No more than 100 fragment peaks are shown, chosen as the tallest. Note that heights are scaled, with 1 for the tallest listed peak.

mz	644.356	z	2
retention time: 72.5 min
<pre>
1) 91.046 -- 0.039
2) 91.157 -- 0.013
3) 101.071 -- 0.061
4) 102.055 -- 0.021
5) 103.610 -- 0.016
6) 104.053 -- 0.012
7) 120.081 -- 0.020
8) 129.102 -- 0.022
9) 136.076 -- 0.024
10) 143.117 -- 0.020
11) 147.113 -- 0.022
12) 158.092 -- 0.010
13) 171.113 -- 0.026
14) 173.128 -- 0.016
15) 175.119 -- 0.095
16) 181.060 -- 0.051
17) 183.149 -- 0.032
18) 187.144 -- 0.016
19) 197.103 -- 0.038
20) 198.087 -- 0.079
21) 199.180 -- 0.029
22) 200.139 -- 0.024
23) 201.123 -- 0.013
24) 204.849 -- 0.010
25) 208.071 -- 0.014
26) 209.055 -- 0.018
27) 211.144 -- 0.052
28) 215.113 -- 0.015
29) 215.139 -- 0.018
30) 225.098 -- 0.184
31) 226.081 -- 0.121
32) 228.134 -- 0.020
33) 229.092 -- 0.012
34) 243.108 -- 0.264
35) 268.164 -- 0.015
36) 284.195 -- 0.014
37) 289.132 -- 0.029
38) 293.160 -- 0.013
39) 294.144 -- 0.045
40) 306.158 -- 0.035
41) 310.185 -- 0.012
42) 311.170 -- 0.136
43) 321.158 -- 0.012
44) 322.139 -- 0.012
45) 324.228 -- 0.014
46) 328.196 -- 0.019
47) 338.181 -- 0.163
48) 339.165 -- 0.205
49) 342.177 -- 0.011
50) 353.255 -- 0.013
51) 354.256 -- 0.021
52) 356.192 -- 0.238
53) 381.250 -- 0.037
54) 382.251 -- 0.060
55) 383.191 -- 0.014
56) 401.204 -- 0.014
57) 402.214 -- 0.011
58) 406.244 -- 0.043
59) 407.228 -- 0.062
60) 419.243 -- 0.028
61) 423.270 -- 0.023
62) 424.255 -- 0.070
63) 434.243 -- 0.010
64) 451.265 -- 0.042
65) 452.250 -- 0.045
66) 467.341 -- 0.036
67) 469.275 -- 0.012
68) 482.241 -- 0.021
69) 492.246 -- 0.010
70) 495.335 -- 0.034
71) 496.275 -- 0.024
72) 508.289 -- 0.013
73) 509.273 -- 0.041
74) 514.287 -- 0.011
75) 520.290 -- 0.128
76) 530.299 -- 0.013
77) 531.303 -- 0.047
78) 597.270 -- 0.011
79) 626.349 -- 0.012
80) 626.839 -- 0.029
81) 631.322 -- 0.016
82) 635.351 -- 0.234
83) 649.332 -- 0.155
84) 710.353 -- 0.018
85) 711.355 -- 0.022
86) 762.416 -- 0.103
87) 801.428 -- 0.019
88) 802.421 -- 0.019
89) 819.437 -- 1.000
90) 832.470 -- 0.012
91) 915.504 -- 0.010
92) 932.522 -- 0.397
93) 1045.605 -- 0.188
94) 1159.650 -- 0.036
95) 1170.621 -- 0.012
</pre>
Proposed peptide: QNLIGLETIMR [very high]
Mods: none
Theoretical neutral mass: 1286.7017 Da
Bonds covered: 10 of 10
Observed mass: 1286.697 Da
Order taken from the database: none
Assigned peaks:
| m/z | ion |
|---|---|
| 819.437 | y7 |
| 932.522 | y8 |
| 243.108 | b2 |
| 356.192 | b3 |
| 635.351 | precursor-H2O++ |
| 339.165 | b3-NH3 |
| 1045.605 | y9 |
| 225.098 | b2-H2O |
| 338.181 | b3-H2O |
| 649.332 | y5 |
| 520.290 | y4 |
| 226.081 | b2-NH3 |
| 762.416 | y6 |
| 175.119 | y1 |
| 101.071 | a1 |
| 452.250 | b4-NH3 |
| 451.265 | b4-H2O |
| 509.273 | b5-NH3 |
| 1159.650 | y10 |
| 306.158 | y2 |
| 289.132 | y2-NH3 |
| 419.243 | y3 |
| 171.113 | int IG |
| 200.139 | int NL-CO |
| 102.055 | imm(E) |
| 228.134 | int NL |
| 143.117 | int IG-CO |
| 328.196 | a3 |
| 801.428 | y7-H2O |
| 215.139 | int TI |
| 187.144 | int TI-CO |
| 631.322 | y5-H2O |
| 215.113 | a2 |
| 284.195 | int LIG |
| 401.204 | int GLET |
| 508.289 | b5-H2O |
| 104.053 | imm(M) |
| 469.275 | b4 |
| 402.214 | y3-NH3 |
| 158.092 | y1-NH3 |

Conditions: Material from Segatella baroniae B14 was analysed. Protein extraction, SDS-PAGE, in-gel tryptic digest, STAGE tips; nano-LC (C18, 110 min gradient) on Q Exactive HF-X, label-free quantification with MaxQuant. Sample conditions: strain: B14; material: cells; medium: M2-B. The digest was prepared with trypsin. Which fragmentation method? HCD.